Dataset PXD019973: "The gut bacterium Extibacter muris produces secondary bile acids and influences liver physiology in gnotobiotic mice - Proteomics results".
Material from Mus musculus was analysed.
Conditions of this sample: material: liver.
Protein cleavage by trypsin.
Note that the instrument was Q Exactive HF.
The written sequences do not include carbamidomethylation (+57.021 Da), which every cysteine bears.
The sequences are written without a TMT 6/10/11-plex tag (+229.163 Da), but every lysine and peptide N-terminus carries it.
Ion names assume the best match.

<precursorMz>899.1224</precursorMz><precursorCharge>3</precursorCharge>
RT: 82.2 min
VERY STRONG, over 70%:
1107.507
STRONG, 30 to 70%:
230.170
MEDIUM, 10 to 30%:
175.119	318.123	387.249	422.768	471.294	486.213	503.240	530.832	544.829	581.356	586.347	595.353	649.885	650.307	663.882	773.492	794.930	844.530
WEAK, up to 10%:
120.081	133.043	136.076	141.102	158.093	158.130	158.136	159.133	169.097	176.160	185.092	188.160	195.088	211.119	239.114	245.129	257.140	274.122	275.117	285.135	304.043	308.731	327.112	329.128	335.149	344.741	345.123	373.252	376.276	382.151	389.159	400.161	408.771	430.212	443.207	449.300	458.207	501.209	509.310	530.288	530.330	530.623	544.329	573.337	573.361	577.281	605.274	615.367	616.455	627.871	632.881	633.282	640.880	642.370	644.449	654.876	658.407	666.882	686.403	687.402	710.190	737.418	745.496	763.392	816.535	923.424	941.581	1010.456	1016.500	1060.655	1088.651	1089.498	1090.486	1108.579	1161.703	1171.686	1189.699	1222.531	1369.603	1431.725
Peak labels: 120.081 -> F immonium, 133.043 -> C(cam) immonium, 141.102 -> internal-AP-CO, 158.093 -> y1-NH3, 169.097 -> internal-AP, 175.119 -> y1, 185.092 -> internal-PS, 211.119 -> internal-TH-CO, 230.170 -> tag ion, 239.114 -> internal-TH, 245.129 -> internal-PF, 257.140 -> internal-HF-CO, 274.122 -> internal-CL, 285.135 -> internal-HF, 318.123 -> y2-NH3, 327.112 -> internal-PSC-H2O, 329.128 -> internal-PAC, 335.149 -> y2, 345.123 -> internal-PSC, 387.249 -> b3^2+, 389.159 -> y3-NH3, 400.161 -> internal-HFD, 422.768 -> b4^2+, 458.207 -> internal-PSCL, 471.294 -> b5^2+, 486.213 -> y4-NH3, 501.209 -> internal-THFD, 503.240 -> y4, 544.829 -> b6^2+, 586.347 -> b7-H2O^2+, 595.353 -> b7^2+, 605.274 -> internal-PSCLF, 616.455 -> a2, 633.282 -> y5-NH3, 644.449 -> b2, 650.307 -> y5, 654.876 -> b8-H2O^2+, 663.882 -> b8^2+, 737.418 -> b9^2+, 745.496 -> a3, 763.392 -> y6, 773.492 -> b3, 794.930 -> b10^2+, 816.535 -> a4, 844.530 -> b4, 923.424 -> y7, 941.581 -> b5, 1010.456 -> y8, 1060.655 -> a6, 1088.651 -> b6, 1089.498 -> y9-H2O, 1090.486 -> y9-NH3, 1107.507 -> y9, 1161.703 -> a7, 1171.686 -> b7-H2O, 1189.699 -> b7, 1222.531 -> y10, 1369.603 -> y11
Putative peptide: GKEAPFTHFDPSCLFPACR
Probability: 99%
Modifications: only the fixed ones | Theoretical neutral mass: 2694.3452 Da | Mass error: +0.0 ppm | Bonds covered: 16 of 18 | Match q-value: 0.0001 | Source protein: Carbonic anhydrase 3 (Ca3, P16015) | Location: 170-188 | Observed mass: 2694.345 Da | Residues the ladder does not order: G1-K2, P16-A17